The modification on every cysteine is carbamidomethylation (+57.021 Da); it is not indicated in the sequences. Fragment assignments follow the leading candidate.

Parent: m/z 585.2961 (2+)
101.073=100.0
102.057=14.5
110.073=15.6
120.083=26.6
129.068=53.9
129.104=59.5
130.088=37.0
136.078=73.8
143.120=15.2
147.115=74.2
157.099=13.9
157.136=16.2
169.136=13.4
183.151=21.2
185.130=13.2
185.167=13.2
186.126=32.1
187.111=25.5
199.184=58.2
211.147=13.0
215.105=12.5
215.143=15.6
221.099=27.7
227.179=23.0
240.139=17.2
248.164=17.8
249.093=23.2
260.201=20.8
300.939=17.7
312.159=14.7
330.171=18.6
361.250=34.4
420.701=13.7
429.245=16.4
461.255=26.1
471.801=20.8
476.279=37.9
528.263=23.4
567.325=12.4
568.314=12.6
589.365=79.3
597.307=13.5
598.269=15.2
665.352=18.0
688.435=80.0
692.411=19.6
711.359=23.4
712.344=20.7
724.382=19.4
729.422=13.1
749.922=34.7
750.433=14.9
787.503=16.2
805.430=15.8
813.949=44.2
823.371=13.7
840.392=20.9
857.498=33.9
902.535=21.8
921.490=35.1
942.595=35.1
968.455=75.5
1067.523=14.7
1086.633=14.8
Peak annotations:
598.269: y4
711.359: y5 +L
921.490: y7 +PL
461.255: y7^2+
249.093: b2 +M(ox)T
857.498: y7-64
221.099: a2
102.057: immonium E
120.083: immonium F
Possible peptides:
* M(ox)TPLLEM(ox)FR (confidence 0.90)
PTMs: oxidation on M1 and oxidation on M7
Monoisotopic mass: 1168.5621 Da
Share of listed intensity explained: 13%
Cleavages seen: 3 of 8
Precursor neutral mass: 1168.578 Da
Residues the ladder does not order: M1-T2, P3-L4, E6-R9

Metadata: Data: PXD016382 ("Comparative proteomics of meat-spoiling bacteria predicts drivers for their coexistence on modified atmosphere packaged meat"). Sample details: material: bacterial cells; medium: meat simulation medium; time: exponential growth phase. The enzyme used for digestion was trypsin. The mass spectrometer used was Q Exactive HF-X, with HCD as the fragmentation method.